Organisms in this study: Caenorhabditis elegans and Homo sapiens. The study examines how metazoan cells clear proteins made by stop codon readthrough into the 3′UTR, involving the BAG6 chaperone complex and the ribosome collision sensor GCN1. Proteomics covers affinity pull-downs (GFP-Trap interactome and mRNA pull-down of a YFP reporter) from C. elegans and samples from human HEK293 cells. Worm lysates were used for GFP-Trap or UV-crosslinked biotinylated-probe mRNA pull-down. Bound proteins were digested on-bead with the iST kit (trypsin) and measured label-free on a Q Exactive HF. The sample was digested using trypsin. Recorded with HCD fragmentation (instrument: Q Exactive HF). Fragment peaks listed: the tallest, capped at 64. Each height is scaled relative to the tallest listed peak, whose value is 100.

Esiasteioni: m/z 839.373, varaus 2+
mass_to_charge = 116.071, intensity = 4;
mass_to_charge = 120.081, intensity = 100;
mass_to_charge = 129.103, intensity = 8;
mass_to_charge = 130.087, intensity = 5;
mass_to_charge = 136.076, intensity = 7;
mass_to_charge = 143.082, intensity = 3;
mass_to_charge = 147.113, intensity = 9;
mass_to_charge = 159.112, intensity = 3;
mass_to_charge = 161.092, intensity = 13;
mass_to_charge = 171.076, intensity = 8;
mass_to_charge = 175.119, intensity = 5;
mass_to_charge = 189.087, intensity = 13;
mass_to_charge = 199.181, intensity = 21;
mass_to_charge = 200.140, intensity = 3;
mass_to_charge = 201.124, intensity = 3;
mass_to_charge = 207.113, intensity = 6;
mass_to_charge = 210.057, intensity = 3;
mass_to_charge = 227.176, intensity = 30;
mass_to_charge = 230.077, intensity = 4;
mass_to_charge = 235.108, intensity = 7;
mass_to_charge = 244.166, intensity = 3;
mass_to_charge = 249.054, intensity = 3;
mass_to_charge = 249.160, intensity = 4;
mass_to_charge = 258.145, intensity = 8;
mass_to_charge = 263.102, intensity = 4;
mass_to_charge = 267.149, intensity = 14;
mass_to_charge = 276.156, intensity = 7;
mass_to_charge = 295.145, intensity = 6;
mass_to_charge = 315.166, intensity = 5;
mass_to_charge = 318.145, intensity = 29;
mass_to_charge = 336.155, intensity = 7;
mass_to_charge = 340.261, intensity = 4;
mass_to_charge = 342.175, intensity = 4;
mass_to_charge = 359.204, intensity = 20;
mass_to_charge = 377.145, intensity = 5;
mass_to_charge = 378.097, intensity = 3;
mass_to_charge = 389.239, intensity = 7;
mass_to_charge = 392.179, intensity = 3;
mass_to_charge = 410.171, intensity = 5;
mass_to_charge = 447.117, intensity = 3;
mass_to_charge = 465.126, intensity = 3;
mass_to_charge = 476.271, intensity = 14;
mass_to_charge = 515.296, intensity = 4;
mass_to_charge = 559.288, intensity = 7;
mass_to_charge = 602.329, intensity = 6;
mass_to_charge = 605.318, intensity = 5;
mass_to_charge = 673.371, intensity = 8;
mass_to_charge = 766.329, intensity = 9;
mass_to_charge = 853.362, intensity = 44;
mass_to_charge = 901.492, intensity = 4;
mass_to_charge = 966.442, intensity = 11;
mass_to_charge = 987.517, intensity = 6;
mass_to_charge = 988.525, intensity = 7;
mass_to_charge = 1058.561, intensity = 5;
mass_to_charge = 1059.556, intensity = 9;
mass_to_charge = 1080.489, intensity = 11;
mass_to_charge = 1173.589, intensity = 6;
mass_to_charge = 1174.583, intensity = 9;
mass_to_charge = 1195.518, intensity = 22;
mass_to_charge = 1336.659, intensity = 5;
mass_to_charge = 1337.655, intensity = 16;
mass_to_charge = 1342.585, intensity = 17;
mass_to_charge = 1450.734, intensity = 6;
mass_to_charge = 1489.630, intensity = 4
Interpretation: no confident match